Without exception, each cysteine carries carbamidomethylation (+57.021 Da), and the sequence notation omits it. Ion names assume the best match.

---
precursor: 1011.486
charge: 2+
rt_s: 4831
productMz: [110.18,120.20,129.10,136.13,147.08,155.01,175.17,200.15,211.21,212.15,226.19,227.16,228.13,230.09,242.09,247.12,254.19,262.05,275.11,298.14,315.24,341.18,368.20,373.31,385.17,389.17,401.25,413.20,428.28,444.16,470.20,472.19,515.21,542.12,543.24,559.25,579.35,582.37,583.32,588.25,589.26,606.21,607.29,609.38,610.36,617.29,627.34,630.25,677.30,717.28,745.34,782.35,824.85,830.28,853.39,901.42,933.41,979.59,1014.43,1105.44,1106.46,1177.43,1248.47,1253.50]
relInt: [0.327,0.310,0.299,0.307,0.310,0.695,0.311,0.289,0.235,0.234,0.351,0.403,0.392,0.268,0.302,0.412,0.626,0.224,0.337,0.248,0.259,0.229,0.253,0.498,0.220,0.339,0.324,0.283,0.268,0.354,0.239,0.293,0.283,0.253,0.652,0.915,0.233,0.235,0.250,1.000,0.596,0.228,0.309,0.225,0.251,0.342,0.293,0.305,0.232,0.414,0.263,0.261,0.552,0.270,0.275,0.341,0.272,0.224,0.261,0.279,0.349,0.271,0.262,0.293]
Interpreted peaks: [(120.20, "imm F"), (129.10, "y1-H2O"), (147.08, "y1"), (247.12, "a2"), (262.05, "y2"), (275.11, "b2"), (315.24, "y3-H2O"), (389.17, "b3"), (542.12, "y5-NH3"), (559.25, "y5"), (588.25, "b5-H2O"), (606.21, "b5"), (630.25, "y6"), (677.30, "a6"), (717.28, "y7"), (745.34, "b7-NH3"), (830.28, "y8"), (901.42, "y9"), (1014.43, "y10")]
ID: [Delta:H(2)C(2)]-TFNCGVGM[Oxidation]VIALSAPEADK (80%); anything else (20%)
Observed mass: 2020.957 Da

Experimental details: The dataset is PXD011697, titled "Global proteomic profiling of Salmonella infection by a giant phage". Source species: Salmonella phage SPN3US. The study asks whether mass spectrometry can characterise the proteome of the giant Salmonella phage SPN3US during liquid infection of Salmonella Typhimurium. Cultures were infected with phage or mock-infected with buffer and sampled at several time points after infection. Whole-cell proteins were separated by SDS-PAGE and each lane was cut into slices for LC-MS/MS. Experimental condition: material: cells; medium: M9CA medium with glucose. Cleaved with trypsin. The peptides were measured on Orbitrap Fusion Lumos. Fragment masses are of low resolution, good to about 0.5 m/z.